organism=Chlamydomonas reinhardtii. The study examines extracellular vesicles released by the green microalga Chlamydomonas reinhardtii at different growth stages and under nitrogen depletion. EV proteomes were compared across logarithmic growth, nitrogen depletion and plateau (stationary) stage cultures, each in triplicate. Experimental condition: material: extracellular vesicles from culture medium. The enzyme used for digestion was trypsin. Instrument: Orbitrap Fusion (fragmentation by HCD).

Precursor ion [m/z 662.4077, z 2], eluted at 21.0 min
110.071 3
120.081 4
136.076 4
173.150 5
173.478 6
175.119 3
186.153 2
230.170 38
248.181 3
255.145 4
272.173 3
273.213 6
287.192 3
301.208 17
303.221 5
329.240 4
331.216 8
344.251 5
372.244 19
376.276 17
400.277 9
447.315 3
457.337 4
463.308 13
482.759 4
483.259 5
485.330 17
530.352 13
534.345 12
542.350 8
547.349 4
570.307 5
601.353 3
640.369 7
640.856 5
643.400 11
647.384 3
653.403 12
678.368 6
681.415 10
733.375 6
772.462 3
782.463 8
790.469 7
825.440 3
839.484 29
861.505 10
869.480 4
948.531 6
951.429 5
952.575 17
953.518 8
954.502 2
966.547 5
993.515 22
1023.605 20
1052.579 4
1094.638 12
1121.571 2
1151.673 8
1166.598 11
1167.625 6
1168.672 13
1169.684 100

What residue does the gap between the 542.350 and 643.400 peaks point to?
Delta = 101.050; match: threonine (T) (residue mass 101.048).

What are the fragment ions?
y1 = 376.276, y2 = 463.308, y3 = 534.345, y4 = 681.415, y5 = 782.463, y6 = 839.484, y7 = 952.575, y8 = 1023.605, b1 = 301.208, b2 = 372.244, b3 = 485.330, b4 = 542.350, b5 = 643.400, b6 = 790.469, b7 = 861.505, b8 = 948.531, b6-H2O = 772.462, a1 = 273.213, a2 = 344.251, a3 = 457.337, parent-H2O++ = 653.403, imm(F) = 120.081, tag ion = 230.170

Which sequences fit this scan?
[TMT6plex]-AALGTFASK[TMT6plex] 0.99

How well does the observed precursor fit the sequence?
Theoretical m/z = 662.4055, thus error = +3.4 ppm.

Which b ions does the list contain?
b1, b2, b3, b4, b5, b6, b7 and b8.

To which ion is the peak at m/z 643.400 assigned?
mz=643.400; ion=b5; description=the first 5 residues (AALGT), charge 1+

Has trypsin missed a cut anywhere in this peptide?
There are none.